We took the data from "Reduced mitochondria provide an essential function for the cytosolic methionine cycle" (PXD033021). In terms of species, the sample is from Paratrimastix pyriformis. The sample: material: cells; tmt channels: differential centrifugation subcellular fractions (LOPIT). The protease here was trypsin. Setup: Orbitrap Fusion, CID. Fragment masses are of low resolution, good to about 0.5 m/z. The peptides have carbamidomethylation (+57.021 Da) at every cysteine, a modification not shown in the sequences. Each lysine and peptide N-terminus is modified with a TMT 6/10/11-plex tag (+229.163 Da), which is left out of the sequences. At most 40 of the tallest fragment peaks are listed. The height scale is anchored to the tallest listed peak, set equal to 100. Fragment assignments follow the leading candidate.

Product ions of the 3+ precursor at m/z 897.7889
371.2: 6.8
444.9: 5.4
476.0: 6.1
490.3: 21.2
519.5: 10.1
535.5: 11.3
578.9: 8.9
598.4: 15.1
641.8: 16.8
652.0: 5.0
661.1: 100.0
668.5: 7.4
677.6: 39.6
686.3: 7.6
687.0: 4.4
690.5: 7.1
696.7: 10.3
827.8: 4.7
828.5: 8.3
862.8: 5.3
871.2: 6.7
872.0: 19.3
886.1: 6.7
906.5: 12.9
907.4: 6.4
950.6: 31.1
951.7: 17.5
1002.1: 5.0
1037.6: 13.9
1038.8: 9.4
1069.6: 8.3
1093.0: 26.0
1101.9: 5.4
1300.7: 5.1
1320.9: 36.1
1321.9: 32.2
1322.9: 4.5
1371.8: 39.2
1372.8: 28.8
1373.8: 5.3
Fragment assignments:
* 476.0 = y6++
* 490.3 = y2
* 519.5 = y7++
* 535.5 = b8++
* 578.9 = b9++
* 598.4 = b10-H2O++
* 641.8 = b11-H2O++
* 661.1 = y9++
* 677.6 = b12-H2O++
* 686.3 = b12++
* 690.5 = y4
* 696.7 = y10++
* 906.5 = b7
* 907.4 = b7 13C
* 950.6 = y6
* 951.7 = y6 13C
* 1037.6 = y7
* 1038.8 = y7 13C
* 1069.6 = b8
* 1101.9 = b19++
* 1300.7 = b11
* 1320.9 = y9
* 1321.9 = y9 13C
* 1371.8 = b12
* 1372.8 = b12 13C
Best match: ATGCSSIYSGSAPWSPYTVNK 0.90
PTMs: only the fixed ones | Monoisotopic mass: 2690.3416 Da | Precursor mass error: +1.2 ppm | Explained intensity: 81% | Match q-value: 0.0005 | Precursor neutral mass: 2690.345 Da | Stretches of unproven order: A1-I7, G10-S11, P13-W14, P16-Y17, T18-V19, N20-K21